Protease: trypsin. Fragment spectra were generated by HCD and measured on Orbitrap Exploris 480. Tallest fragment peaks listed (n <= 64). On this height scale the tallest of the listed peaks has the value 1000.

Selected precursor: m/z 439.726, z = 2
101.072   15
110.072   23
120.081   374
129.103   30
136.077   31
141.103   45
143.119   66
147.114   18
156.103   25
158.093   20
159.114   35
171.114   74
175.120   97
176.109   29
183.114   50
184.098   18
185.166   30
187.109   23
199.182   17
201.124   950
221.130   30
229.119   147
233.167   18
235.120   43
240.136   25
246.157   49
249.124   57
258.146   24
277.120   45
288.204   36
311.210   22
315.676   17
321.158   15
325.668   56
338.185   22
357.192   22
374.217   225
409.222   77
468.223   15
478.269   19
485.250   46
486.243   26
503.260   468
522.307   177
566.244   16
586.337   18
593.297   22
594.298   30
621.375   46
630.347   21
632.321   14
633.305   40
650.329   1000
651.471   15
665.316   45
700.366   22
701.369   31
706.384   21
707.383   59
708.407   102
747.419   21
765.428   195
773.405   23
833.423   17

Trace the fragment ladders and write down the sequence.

With m/z 439.726 and charge 2+, the precursor has a neutral mass of 877.437 Da.

y ions, from the C-terminus, starting at water plus a proton (19.018):
y1 175.120: +156.102 = R
y2 246.157: +71.037 = A
y3 374.217: +128.060 = Q
y4 503.260: +129.043 = E
y5 650.329: +147.069 = F
From the last y ion to the intact peptide (MH+): 228.12 = a mass that would fit D + L/I, or E + V

The steps fix <gap 228.12>FEQAR, where a mass stands for residues that they leave open.

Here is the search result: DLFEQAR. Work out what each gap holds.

- DL: calculated 228.111, observed 228.12
The whole peptide comes to 877.429 Da, against 877.437 measured.

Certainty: 99%
What each peak is: y1+ at 175.120 | y2+ at 246.157 | y3+ at 374.217 | y4+ at 503.260 | y5+ at 650.329 | y5++ at 325.668 | b2+ at 229.119 | y1-NH3+ at 158.093 | y3-NH3+ at 357.192 | y4-H2O+ at 485.250 | y5-H2O+ at 632.321 | y5-NH3+ at 633.305 | a2+ at 201.124 | internal FE-CO at 249.124 | internal FE at 277.120 | Q immonium at 101.072 | F immonium at 120.081
Probable second peptide in the scan: LGSVLAYR, 2+, precursor 439.76. Ions: b2+ at 171.114 | b3+ at 258.146 | y2+ at 338.185 | y3+ at 409.222 | y4+ at 522.307 | y5+ at 621.375 | y6+ at 708.407 | y7+ at 765.428